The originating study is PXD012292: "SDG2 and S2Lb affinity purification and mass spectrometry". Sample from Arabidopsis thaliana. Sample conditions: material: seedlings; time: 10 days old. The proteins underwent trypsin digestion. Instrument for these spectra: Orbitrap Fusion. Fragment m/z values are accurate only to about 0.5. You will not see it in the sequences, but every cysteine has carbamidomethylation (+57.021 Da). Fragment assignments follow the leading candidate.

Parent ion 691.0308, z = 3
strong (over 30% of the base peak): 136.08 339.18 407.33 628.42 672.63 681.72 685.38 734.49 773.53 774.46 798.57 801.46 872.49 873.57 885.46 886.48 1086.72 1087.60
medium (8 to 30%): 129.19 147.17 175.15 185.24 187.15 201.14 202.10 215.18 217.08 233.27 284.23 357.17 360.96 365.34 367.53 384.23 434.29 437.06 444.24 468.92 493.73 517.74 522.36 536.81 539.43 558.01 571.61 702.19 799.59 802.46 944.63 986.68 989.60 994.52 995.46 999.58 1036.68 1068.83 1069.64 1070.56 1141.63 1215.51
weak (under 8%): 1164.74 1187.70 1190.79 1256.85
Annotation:
147.17 y1+ +K
407.33 y3+ +LF
522.36 y4+ +D
685.38 y5+ +Y
798.57 y6+ +L
885.46 y7+ +S
999.58 y8+ +N
1086.72 y9+ +S
986.68 y17++
284.23 b5++
801.46 b7+ +AY
872.49 b8+ +A
493.73 b9++ +I
536.81 b10++ +S
129.19 y1-H2O+
1256.85 b12-NH3+
628.42 b12-H2O++
136.08 Imm-Y
799.59 y6+ iso1
802.46 b7+ iso1
873.57 b8+ iso1
Peptide: VPIQEAYAISNSLYDLFK
Assignment confidence: near certain, 99%
Modifications: none
Theoretical neutral mass: 2070.0674 Da
Precursor error: +1.5 ppm
Backbone bonds with an ion: 12 of 17
Taxon: Arabidopsis thaliana